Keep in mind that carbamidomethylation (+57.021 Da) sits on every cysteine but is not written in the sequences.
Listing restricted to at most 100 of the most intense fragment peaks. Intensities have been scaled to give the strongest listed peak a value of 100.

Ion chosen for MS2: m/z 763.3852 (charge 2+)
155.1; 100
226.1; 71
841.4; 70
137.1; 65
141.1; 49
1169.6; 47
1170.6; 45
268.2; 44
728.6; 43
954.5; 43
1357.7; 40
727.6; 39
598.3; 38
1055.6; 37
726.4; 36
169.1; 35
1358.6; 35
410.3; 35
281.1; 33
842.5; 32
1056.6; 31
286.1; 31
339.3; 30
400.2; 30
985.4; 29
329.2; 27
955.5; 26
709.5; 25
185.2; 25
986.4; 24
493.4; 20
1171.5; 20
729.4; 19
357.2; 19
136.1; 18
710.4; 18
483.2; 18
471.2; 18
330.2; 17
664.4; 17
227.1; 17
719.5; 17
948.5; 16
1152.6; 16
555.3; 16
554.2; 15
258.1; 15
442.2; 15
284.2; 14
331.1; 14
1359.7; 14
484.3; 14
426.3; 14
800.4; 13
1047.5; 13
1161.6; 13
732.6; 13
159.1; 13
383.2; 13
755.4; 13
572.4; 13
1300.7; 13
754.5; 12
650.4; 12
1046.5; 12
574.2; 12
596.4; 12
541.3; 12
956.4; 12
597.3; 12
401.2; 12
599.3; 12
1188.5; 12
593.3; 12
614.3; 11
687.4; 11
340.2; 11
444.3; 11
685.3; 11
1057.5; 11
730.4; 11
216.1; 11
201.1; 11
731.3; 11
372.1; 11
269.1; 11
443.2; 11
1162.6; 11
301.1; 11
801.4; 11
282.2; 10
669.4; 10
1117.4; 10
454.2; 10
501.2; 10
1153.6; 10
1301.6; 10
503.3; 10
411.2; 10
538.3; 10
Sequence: APGMNTIDQGMAALK(+8.01)
Est. probability: 99%
Calculated mass: 1524.7520 Da
Precursor mass error: +2.5 ppm
Cleavages seen: 13 of 14
Protein: YTH domain-containing family protein 2 (YTHDF2, Q9Y5A9)
Position in protein: 179-193
Ions assigned: 155.1 y1, 268.2 y2, 339.3 y3, 410.3 y4, 541.3 y5, 598.3 y6, 726.4 y7, 841.4 y8, 954.5 y9, 1055.6 y10, 1169.6 y11, 1300.7 y12, 1357.7 y13, 169.1 b2, 226.1 b3, 357.2 b4, 471.2 b5, 572.4 b6, 685.3 b7, 800.4 b8, 985.4 b10, 137.1 y1-H2O, 1152.6 y11-NH3, 454.2 b5-NH3, 554.2 b6-H2O, 141.1 a2, 329.2 a4, 754.5 parent-H2O^2+, 411.2 y4 13C, 599.3 y6 13C, 842.5 y8 13C, 955.5 y9 13C, 1056.6 y10 13C, 1153.6 y11-NH3 13C, 1301.6 y12 13C, 1358.6 y13 13C

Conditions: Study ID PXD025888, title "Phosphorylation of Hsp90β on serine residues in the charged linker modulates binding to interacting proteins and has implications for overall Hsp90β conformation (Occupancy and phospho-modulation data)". The sample comes from Homo sapiens. Instrument = Orbitrap Fusion. Fragment masses are of low resolution, good to about 0.5 m/z.